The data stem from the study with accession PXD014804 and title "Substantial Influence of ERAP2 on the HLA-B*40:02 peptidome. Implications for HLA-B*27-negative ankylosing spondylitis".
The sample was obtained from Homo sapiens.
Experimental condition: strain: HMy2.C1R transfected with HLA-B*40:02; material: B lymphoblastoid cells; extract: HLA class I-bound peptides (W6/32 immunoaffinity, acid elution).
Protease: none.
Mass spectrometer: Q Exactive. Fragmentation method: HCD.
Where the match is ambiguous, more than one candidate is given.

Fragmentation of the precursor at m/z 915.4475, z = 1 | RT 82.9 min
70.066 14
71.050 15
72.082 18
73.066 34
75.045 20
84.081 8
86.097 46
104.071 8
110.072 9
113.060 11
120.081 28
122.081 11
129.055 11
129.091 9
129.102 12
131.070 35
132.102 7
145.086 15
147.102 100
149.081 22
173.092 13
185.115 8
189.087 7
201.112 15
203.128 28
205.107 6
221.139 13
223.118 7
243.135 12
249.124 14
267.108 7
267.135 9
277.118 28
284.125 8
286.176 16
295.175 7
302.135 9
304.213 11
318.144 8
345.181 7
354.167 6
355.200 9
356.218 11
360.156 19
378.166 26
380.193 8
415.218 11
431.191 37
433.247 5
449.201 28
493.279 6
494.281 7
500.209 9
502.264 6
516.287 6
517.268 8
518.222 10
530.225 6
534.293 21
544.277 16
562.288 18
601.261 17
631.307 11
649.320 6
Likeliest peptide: FETALSTF (prob. 99%)
Modifications: none; Formula: C43H62N8O14; Error: +1.8 ppm; Explained intensity: 35%; Bond coverage: 5 of 7; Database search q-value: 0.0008; From protein: UBA-like domain-containing protein 2 (UBALD2, Q8IYN6); Position in protein: 39-46; Taxon: Homo sapiens; Precursor neutral mass: 914.440 Da; Stretches of unproven order: F1-E2, T7-F8
Identified fragments:
70.066 14 unknown
71.050 15 unknown
72.082 18 unknown
73.066 34 unknown
75.045 20 unknown
84.081 8 unknown
86.097 46 imm. L/I
104.071 8 unknown
110.072 9 unknown
113.060 11 unknown
120.081 28 imm. F
122.081 11 unknown
129.055 11 unknown
129.091 9 unknown
129.102 12 unknown
131.070 35 unknown
132.102 7 unknown
145.086 15 unknown
147.102 100 unknown
149.081 22 unknown
173.092 13 unknown
185.115 8 unknown
189.087 7 unknown
201.112 15 unknown
203.128 28 unknown
205.107 6 unknown
221.139 13 unknown
223.118 7 unknown
243.135 12 unknown
249.124 14 a(2)
267.108 7 unknown
267.135 9 y(2)
277.118 28 b(2)
284.125 8 int(ETA-H2O)
286.176 16 int(TAL)
295.175 7 unknown
302.135 9 int(ETA)
304.213 11 unknown
318.144 8 unknown
345.181 7 unknown
354.167 6 y(3)
355.200 9 unknown
356.218 11 unknown
360.156 19 unknown
378.166 26 b(3)
380.193 8 unknown
415.218 11 int(ETAL)
431.191 37 b(4)-H2O
433.247 5 unknown
449.201 28 b(4)
493.279 6 unknown
494.281 7 unknown
500.209 9 unknown
502.264 6 unknown
516.287 6 unknown
517.268 8 unknown
518.222 10 unknown
530.225 6 unknown
534.293 21 a(5)
544.277 16 b(5)-H2O
562.288 18 b(5)
601.261 17 unknown
631.307 11 b(6)-H2O
649.320 6 b(6)